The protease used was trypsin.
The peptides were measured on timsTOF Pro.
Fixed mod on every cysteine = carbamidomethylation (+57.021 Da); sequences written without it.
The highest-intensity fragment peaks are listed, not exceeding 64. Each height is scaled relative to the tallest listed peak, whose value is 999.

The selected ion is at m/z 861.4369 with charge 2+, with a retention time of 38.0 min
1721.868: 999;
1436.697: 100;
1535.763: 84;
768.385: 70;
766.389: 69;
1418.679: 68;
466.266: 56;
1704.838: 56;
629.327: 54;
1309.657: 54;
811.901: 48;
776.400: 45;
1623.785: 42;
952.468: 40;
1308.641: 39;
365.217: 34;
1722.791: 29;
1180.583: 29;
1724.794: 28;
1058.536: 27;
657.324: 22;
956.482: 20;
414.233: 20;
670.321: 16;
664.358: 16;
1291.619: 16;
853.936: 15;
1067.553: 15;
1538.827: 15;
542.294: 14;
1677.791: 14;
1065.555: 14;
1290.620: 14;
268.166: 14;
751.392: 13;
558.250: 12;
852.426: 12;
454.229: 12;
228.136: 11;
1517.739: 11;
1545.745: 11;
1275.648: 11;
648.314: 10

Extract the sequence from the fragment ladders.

The 2+ precursor at m/z 861.4369 corresponds to a neutral mass of 1720.859 Da.

From a start of water plus a proton (19.018), the y ions read from the C-terminal end:
y? 365.217: +346.199 = an open gap
y? 466.266: +101.049 = T
y? 629.327: +163.061 = Y
y? 766.389: +137.062 = H
y? 952.468: +186.079 = W
y? 1065.555: +113.087 = L/I
y? 1180.583: +115.028 = D
y? 1308.641: +128.058 = Q
y? 1436.697: +128.056 = Q
y? 1535.763: +99.066 = V
Last y ion to MH+: 186.10 = a gap that could be S + V

b ions read from the N-terminal end; the starting point is a proton (1.007):
b? 414.233: +413.226 = an open gap
b? 542.294: +128.061 = Q
b? 657.324: +115.030 = D
b? 956.482: +299.158 = a gap that could be L/I + W

Together the steps give [186.10]VQQDLWHYT[346.199], with each open stretch written as its mass. L is written for L/I.

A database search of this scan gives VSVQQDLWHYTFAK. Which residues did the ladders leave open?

Gap 186.10 -> VS (186.100)
Gap 346.199 -> FAK (346.200)
Peptide mass: 1720.857 Da (calculated).

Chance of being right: 99%
Peak labels: 268.166: b3-H2O+, 365.217: y3+, 414.233: b4+, 466.266: y4+, 542.294: b5+, 629.327: y5+, 657.324: b6+, 670.321: b11-H2O++, 766.389: y6+, 768.385: y12++, 811.901: y13++, 852.426: precursor-H2O++, 952.468: y7+, 956.482: b8+, 1065.555: y8+, 1180.583: y9+, 1290.620: y10-H2O+, 1291.619: y10-NH3+, 1308.641: y10+, 1418.679: y11-H2O+, 1436.697: y11+, 1535.763: y12+, 1721.868: precursor+